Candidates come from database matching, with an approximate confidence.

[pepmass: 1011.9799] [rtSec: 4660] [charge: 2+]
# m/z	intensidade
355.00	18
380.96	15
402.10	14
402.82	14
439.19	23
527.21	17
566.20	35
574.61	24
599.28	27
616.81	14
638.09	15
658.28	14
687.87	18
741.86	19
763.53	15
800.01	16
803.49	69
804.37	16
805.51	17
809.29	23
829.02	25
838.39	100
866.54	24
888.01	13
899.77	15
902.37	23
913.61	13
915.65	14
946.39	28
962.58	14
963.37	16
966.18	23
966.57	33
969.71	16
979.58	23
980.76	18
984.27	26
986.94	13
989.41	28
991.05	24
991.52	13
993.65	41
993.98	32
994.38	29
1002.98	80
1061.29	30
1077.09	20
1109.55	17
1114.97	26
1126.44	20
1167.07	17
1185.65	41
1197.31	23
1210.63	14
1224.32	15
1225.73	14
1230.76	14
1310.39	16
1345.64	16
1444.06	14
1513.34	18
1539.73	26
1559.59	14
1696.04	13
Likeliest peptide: VLATVDGGLC[+57.0215]AQPAC[+57.0215]YAEK 99%
Precursor error: -4.8 ppm | Share of listed intensity explained: 24% | Organism: Prymnesium parvum | Residues whose order the peaks leave open: L2-V5, C10-A11, P13-K19
Matched peaks: 599.28 is b6 | 838.39 is y7 | 962.58 is y18 2+ | 966.57 is y8 | 1002.98 is prec-H2O 2+ | 1185.65 is b12 | 1197.31 is y10 | 1310.39 is y11 | 1539.73 is y14

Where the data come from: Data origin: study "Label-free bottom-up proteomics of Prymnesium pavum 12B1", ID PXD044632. The sample was prepared from Prymnesium parvum. Recorded for this sample: strain: 12B1; material: lyophilized cell pellet; extract: tryptic peptides (urea/SDS lysate). The proteins underwent trypsin digestion. Fragment spectra were generated by CID and measured on Orbitrap Fusion. Fragment m/z values are accurate only to about 0.5.